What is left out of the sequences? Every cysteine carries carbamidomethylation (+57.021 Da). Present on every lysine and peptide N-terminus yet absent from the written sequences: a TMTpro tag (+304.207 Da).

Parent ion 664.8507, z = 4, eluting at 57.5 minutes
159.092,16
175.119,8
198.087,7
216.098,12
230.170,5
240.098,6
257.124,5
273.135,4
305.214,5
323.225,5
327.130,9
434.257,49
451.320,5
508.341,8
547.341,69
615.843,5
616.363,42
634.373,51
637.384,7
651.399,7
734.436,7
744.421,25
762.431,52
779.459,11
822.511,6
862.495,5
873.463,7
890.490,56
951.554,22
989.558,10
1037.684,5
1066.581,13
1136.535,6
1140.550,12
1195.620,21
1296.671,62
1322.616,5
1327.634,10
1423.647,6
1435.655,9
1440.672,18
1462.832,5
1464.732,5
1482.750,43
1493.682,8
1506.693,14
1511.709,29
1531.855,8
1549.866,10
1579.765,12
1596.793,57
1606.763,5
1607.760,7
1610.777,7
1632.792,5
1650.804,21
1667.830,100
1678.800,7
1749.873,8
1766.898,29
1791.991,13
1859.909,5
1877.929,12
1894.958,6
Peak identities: y11 1667.830, b2 547.341, y8 1296.671, y10 1596.793, b5 890.490, b4 762.431, b3 634.373, b1 434.257, y9 1482.750, b3-H2O 616.363, y12 1766.898, b4-H2O 744.421, y5 951.554, y11-NH3 1650.804, y7 1195.620, imm. W 159.092, y6 1066.581, y13-NH3 1877.929, SQ internal 216.098, y10-NH3 1579.765, b6 989.558, y12-NH3 1749.873, y1 175.119, b5-NH3 873.463, SQ-H2O internal 198.087, a4 734.436, y4 822.511, y13 1894.958, a5 862.495, tag ion 305.214, y9-H2O 1464.732, QQ internal 257.124
Ranked matches:
- EISQQVANWTEDENTKR (prob. 99%)
PTMs: only the fixed ones; Formula: C101[13C]14H184N28[15N]4O39; Precursor mass error: -0.5 ppm; Protein: Polyamine oxidase (Paox, A0A8I6AEP5); Neutral mass: 2655.374 Da; Order not fixed by the main ion series: N14-K16

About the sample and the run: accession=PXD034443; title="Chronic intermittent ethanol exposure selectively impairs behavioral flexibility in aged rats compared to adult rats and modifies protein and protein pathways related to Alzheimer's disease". The biological material was derived from Rattus norvegicus. The digestion used trypsin. Mass spectrometer used: Q Exactive HF.